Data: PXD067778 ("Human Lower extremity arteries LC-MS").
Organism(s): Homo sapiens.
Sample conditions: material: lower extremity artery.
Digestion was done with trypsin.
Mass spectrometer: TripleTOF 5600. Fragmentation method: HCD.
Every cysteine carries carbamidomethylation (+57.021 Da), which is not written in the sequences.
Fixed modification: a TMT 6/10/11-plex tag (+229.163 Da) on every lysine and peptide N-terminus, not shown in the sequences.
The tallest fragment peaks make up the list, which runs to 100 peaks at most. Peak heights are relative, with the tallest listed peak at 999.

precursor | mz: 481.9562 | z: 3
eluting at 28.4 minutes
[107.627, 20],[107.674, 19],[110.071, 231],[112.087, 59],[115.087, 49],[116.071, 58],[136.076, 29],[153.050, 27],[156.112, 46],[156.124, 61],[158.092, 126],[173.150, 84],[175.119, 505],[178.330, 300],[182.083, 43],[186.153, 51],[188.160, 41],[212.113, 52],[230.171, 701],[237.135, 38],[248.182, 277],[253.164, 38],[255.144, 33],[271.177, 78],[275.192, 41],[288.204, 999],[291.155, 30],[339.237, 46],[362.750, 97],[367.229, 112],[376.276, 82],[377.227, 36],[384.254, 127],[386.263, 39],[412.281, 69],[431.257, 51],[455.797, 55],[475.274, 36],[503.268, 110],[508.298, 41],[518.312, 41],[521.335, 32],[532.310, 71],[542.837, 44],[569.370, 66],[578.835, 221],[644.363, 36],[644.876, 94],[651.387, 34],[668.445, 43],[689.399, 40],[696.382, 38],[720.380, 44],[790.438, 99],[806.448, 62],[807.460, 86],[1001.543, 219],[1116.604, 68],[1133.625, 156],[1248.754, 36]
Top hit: HKVSMDLR - 0.99
Mods: only the fixed ones
Chemical formula: C57[13C]8H112N16[15N]2O16S
Precursor mass error: +2.4 ppm
Explained intensity: 52%
Bond coverage: 6 of 7
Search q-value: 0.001
Protein match: Troponin I, slow skeletal muscle (TNNI1, P19237)
Location: 132-139
Organism: Homo sapiens
Residues the ladder does not order: M5-D6
Peak labels:
Imm-H	110.071
Imm-R-NH3	112.087
y(1)-NH3	158.092
y(1)	175.119
tag ion	230.171
y(2)-NH3	271.177
y(2)	288.204
a(1)	339.237
b(2)^2	362.750
b(1)	367.229
b(3)^2	412.281
b(4)^2	455.797
b(6)^2	578.835
y(6)	720.380